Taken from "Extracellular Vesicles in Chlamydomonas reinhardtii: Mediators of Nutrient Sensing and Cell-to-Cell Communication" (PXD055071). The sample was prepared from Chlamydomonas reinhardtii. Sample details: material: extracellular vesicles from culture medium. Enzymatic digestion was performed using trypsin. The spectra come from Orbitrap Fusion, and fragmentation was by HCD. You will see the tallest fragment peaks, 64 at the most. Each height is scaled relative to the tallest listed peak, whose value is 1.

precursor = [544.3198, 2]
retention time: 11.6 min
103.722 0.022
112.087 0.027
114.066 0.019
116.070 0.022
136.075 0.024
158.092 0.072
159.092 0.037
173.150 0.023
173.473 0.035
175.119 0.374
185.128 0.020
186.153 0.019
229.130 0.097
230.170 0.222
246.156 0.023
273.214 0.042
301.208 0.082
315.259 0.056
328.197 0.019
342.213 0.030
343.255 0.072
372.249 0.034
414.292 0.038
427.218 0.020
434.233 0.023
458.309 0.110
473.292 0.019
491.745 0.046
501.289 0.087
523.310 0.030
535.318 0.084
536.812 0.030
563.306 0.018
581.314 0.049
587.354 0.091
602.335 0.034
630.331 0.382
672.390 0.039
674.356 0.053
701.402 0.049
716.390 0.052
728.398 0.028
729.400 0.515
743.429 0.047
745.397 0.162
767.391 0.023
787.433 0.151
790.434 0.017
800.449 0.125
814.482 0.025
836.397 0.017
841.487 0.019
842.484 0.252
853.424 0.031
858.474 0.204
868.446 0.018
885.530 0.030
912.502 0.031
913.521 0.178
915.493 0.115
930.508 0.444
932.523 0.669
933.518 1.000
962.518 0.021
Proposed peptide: [+229.1629]-AAEEVIAR
Conf.: 99%
Modified residues: a TMT 6/10/11-plex tag on the N-terminus | Calculated mass: 1086.6236 Da | Error: +1.3 ppm | Matched intensity: 45% | From protein: MIR domain-containing protein (CHLRE_16g665450v5, A0A2K3CTW4) | Protein positions: 1260-1267 | Taxon: Chlamydomonas reinhardtii | Neutral mass: 1086.625 Da | Order not shown by the fragments: none
Annotated peaks: 729.400: b5 | 630.331: b4 | 175.119: y1 | 842.484: b6 | 230.170: whole tag | 913.521: b7 | 787.433: y7 | 458.309: y4 | 229.130: y2-NH3 | 587.354: y5 | 501.289: b3 | 535.318: parent-H2O++ | 301.208: b1 | 158.092: y1-NH3 | 716.390: y6 | 701.402: a5 | 273.214: a1 | 372.249: b2 | 602.335: a4 | 342.213: y3-NH3 | 885.530: a7 | 112.087: R-NH3 immonium | 246.156: y2 | 473.292: a3